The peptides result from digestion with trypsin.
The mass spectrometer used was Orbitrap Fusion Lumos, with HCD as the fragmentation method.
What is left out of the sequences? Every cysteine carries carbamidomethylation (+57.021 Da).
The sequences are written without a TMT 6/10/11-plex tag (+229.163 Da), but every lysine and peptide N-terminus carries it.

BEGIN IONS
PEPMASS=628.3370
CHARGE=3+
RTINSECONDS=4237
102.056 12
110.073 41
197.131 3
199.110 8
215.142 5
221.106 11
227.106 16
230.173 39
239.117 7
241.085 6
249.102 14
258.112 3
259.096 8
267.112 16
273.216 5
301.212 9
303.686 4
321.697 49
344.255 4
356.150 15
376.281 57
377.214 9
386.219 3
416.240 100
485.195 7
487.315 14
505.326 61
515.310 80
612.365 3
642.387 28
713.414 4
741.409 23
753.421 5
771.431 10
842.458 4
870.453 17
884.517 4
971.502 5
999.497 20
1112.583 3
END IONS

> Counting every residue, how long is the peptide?
Length: 12 residues.

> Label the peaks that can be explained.
376.28 = y1, 505.33 = y2, 642.39 = y3, 321.70 = y3++, 771.43 = y4, 386.22 = y4++, 884.52 = y5, 301.21 = b1, 416.24 = b2, 515.31 = b3, 612.37 = b4, 741.41 = b5, 870.45 = b6, 999.50 = b7, 1112.58 = b8, 753.42 = y4-H2O, 377.21 = y4-H2O++, 273.22 = a1, 487.32 = a3, 713.41 = a5, 842.46 = a6, 971.50 = a7, 197.13 = internal VP, 199.11 = internal PE-CO, 227.11 = internal PE, 239.12 = internal EH-CO, 241.09 = internal EE-H2O, 249.10 = internal EH-H2O, 259.10 = internal EE, 267.11 = internal EH, 356.15 = internal PEE, 485.20 = internal PEEE, 102.06 = immonium E, 110.07 = immonium H, 230.17 = intact tag

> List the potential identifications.
ADVPEEELEHEK
Chance of being right: 99%

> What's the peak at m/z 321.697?
The ion observed at m/z 321.697 is y3++. It represents the last 3 residues (HEK), charge 2+.